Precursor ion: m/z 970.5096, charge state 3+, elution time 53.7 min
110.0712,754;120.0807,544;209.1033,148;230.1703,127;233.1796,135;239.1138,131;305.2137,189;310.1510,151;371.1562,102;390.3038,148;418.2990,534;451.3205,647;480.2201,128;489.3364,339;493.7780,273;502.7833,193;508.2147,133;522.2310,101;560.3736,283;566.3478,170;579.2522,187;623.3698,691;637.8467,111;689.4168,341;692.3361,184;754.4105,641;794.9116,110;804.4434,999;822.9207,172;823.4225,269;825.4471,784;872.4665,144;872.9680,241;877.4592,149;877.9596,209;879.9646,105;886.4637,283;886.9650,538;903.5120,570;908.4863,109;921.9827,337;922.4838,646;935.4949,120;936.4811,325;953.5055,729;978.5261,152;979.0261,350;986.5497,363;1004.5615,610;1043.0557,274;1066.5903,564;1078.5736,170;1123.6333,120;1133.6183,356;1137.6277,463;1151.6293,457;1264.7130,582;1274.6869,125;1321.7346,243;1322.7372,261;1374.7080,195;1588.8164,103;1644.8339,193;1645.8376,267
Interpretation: unassigned
Observed mass: 2908.507 Da

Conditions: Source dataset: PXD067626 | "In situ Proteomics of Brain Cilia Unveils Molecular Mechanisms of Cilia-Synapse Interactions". The sample analysed here came from Mus musculus. Experimental condition: extract: streptavidin-enriched biotinylated proteins; fraction: fraction 5. Proteolysis: trypsin. The fragmentation method was HCD.